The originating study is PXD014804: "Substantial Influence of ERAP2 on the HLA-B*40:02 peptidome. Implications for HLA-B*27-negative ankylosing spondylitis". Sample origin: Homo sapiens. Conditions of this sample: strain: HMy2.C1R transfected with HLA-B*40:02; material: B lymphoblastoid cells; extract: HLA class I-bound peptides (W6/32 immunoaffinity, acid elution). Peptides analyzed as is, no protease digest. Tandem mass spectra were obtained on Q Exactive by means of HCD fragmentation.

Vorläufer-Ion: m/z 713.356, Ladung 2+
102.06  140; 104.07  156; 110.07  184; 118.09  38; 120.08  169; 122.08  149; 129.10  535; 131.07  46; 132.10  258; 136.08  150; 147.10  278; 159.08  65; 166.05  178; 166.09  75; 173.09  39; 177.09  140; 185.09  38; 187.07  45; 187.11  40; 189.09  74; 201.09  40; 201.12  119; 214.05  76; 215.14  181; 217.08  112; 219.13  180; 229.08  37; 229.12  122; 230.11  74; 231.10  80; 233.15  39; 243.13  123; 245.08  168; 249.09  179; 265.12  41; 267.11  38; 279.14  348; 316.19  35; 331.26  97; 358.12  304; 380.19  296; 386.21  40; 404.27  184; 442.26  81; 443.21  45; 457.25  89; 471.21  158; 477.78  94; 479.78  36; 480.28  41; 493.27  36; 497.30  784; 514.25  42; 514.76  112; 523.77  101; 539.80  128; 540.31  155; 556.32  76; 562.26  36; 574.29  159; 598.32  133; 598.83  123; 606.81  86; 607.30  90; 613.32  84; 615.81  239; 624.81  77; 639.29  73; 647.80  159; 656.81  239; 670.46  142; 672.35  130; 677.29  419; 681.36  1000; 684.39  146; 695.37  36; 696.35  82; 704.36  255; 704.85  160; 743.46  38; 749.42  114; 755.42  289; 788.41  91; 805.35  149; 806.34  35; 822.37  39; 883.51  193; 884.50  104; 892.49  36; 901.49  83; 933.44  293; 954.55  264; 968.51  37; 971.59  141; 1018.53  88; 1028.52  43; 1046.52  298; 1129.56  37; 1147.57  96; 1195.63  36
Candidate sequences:
1. REFEDQKLTM[+15.9949]L: 99%
Mods: oxidation on M10; Molecular formula: C61H100N16O21S; Matched intensity: 36%; Source protein: tRNA N(3)-cytidine methyltransferase METTL6 (METTL6, Q8TCB7); Protein's organism: Homo sapiens; Measured neutral mass: 1424.697 Da; Stretches of unproven order: R1-E4
Matched peaks: imm E at 102.06; imm F at 120.08; y1 at 132.10; y2-CH4SO at 215.14; y2 at 279.14; y3-CH4SO at 316.19; y3 at 380.19; y4 at 493.27; b8-H2O++ at 514.76; b8++ at 523.77; b4 at 562.26; b9++ at 574.29; b10-NH3++ at 639.29; b10++ at 647.80; b5 at 677.29; precursor-CH4SO++ at 681.36; precursor-H2O++ at 704.36; precursor-NH3++ at 704.85; y6 at 749.42; b6 at 805.35; b7 at 933.44; a8 at 1018.53; b8-H2O at 1028.52; b8 at 1046.52; b9-H2O at 1129.56; b9 at 1147.57